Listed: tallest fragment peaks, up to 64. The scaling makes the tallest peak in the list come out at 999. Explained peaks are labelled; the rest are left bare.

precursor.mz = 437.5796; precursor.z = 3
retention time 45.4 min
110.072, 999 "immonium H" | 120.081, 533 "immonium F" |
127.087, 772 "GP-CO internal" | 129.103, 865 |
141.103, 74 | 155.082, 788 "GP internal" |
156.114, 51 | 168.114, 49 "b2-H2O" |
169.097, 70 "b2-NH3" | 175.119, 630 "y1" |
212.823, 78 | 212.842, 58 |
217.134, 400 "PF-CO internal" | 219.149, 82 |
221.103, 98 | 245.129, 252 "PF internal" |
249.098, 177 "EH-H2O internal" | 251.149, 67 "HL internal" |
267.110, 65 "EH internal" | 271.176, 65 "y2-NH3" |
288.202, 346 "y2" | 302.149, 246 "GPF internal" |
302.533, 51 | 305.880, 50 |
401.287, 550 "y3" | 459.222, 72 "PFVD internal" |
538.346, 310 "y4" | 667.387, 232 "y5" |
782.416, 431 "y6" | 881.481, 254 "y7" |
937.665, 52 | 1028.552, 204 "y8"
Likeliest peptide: KGPFVDEHLLR
Confidence in the match: near certain
PTMs: none
Mass error: +2.1 ppm
Intensity explained: 84%
Bonds covered: 8 of 10
Measured neutral mass: 1309.717 Da

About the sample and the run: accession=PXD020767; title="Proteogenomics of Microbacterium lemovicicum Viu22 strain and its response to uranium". This one is from Microbacterium sp. LEw-1055. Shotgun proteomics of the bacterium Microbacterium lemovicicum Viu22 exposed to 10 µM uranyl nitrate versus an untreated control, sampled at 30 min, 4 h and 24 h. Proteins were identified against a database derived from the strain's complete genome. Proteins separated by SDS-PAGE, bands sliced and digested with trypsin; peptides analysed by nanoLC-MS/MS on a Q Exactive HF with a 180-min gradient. Proteolytic enzyme: trypsin. The mass spectrometer used for acquisition was Q Exactive HF.